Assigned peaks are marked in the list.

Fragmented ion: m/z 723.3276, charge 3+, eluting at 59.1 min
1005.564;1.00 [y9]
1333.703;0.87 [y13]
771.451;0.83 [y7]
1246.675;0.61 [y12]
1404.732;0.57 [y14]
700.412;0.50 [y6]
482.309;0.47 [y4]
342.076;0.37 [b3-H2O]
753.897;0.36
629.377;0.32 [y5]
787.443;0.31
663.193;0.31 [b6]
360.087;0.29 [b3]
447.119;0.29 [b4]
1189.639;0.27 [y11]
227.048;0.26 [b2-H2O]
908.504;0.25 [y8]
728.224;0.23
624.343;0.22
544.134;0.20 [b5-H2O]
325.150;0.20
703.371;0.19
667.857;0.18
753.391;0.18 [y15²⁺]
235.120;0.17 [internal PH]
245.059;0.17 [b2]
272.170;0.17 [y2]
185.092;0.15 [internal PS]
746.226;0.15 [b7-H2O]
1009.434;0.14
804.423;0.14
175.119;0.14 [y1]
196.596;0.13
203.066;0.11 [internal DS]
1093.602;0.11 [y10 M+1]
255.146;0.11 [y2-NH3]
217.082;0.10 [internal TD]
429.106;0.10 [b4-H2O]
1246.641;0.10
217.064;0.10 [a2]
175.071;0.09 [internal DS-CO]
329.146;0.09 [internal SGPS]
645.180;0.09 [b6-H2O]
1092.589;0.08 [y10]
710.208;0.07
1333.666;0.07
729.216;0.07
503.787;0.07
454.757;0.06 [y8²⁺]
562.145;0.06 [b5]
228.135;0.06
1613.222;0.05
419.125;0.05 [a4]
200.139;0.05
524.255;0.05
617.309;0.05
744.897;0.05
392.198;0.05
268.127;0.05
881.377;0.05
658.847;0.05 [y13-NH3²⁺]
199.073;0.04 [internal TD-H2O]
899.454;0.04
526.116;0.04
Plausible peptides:
1. C(pyrocam)TDSDTTASGPSPHAAFPLPR (0.75)
Observed mass: 2166.961 Da

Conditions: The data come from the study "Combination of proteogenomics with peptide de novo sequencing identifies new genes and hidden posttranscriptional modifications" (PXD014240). The biological source of the sample is Sordaria macrospora. Proteins were cut into peptides with trypsin.